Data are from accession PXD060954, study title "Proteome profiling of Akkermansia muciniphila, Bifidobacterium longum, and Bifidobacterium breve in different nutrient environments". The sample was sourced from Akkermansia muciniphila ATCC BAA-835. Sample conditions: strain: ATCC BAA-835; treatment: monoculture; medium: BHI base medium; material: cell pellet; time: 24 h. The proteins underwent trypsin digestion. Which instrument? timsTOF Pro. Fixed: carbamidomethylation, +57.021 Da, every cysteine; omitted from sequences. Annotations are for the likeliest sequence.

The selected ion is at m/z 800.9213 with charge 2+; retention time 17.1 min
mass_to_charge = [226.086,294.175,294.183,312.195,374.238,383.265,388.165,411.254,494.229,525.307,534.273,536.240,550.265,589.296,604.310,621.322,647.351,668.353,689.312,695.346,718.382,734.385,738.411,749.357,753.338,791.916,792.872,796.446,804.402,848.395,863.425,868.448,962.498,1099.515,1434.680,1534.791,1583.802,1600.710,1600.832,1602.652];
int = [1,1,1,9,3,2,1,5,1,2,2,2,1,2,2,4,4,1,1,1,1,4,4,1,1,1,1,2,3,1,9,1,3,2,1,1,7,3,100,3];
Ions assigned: 374.238: y3, 534.273: y4, 647.351: y5, 734.385: y6, 863.425: y7, 962.498: y8, 312.195: b3, 411.254: b4, 525.307: b5, 738.411: b7, 294.183: b3-H2O, 383.265: a4, 791.916: p-H2O^2, 1600.832: p, 388.165: int CQV
Likeliest peptide: PTIVNNVESLCQVK
Certainty: 99%
PTMs: only the fixed ones | Elemental formula: C68H117N19O23S | Error: -0.6 ppm | Explained intensity: 77% | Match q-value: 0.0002 | Precursor neutral mass: 1599.828 Da